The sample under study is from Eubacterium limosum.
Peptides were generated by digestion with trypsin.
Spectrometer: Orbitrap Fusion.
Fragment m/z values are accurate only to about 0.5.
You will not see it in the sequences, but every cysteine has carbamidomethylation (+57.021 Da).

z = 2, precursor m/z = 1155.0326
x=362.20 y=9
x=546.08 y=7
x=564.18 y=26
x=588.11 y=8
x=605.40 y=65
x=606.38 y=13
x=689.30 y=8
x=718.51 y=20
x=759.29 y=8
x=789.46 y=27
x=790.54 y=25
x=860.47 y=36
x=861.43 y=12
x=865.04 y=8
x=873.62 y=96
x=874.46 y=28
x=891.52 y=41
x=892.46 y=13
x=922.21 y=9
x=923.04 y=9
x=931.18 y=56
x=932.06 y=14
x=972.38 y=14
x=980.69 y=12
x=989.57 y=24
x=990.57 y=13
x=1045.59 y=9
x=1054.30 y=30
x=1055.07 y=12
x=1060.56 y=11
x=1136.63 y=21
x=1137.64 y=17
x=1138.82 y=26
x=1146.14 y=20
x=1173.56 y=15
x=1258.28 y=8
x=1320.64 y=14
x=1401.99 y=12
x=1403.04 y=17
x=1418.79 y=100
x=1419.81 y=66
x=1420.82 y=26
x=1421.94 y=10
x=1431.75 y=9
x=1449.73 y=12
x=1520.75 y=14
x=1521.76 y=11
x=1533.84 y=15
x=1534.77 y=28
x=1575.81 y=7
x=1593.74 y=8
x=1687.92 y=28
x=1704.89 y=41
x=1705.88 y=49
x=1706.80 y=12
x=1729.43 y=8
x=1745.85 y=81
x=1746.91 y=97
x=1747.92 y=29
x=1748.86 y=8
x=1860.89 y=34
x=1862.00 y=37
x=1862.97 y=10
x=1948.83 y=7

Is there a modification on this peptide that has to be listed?
Modifications to report: none.

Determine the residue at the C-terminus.
Lysine (K).

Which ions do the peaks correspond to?
362.20,y(3)
605.40,y(5)
718.51,y(6)
789.46,y(7)
860.47,y(8)
989.57,y(9)
1136.63,y(10)
1418.79,y(13)
1533.84,y(14)
1745.85,y(16)
873.62,y(16)^2
1860.89,y(17)
931.18,y(17)^2
980.69,y(18)^2
1054.30,y(19)^2
891.52,b(8)
1173.56,b(11)
1320.64,b(12)
1449.73,b(13)
1520.75,b(14)
1704.89,b(16)
922.21,y(17)-H2O^2
1431.75,b(13)-H2O
1146.14,precursor-H2O^2
606.38,y(5) 13C
861.43,y(8) 13C
892.46,b(8) 13C
990.57,y(9) 13C
1137.64,y(10) 13C
1419.81,y(13) 13C
1521.76,b(14) 13C
1705.88,b(16) 13C
1746.91,y(16) 13C
1862.00,y(17) 13C

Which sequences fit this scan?
TTFVDPDDPANFEAAINENTK
Chance of being right: 99%

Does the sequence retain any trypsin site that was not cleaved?
No missed sites.

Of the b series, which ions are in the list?
b8, b11, b12, b13, b14 and b16.

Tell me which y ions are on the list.
y3, y5, y6, y7, y8, y9, y10, y13, y14, y16, y17, y18 and y19.

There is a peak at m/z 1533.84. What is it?
Peak at m/z 1533.84, assigned y(14): the last 14 residues (DPANFEAAINENTK), charge 1+.